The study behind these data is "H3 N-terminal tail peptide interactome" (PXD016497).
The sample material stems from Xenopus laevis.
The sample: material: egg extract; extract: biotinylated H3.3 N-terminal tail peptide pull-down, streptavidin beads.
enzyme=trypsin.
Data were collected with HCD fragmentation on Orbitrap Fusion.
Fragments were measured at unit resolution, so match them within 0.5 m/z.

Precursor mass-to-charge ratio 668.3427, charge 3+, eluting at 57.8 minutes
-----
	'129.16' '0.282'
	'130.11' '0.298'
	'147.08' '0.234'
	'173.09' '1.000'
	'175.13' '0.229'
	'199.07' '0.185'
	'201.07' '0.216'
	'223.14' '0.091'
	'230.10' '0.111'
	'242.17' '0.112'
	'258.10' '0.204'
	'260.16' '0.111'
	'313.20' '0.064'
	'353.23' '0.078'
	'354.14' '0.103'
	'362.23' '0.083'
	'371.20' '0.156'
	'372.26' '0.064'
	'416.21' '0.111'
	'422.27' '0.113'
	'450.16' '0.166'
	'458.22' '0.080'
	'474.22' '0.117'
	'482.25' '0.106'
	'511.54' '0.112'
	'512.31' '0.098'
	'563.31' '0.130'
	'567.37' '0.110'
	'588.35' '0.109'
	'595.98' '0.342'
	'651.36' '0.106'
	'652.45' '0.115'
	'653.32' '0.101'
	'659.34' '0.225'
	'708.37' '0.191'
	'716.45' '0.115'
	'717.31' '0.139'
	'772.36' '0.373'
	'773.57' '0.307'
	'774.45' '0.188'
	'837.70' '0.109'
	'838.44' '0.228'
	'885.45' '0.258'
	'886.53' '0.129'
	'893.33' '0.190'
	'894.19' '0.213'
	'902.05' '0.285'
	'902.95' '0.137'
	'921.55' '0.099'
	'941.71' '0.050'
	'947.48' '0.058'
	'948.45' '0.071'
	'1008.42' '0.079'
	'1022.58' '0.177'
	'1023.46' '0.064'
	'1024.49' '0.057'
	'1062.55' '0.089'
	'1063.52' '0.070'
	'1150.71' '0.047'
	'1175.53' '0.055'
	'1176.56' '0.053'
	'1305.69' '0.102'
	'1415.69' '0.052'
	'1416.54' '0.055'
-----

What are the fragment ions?
147.08 [y1]; 260.16 [y2]; 947.48 [y8]; 474.22 [y8(2+)]; 1062.55 [y9]; 1175.53 [y10]; 588.35 [y10(2+)]; 717.31 [y12(2+)]; 902.05 [y15(2+)]; 201.07 [b2]; 458.22 [b4]; 941.71 [b8]; 772.36 [b13(2+)]; 129.16 [y1-18]; 130.11 [y1-17]; 242.17 [y2-18]; 1415.69 [y12-17]; 173.09 [a2]; 1063.52 [y9 isotope]; 1416.54 [y12-17 isotope]

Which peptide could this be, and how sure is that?
SLQEIQELDKDDESLIK (confidence 99%)

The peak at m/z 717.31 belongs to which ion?
m/z 717.31 is labelled y12(2+), which refers to the last 12 residues (QELDKDDESLIK), charge 2+.

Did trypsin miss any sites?
1 in total, after K10.

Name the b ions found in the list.
b2, b4, b8 and b13.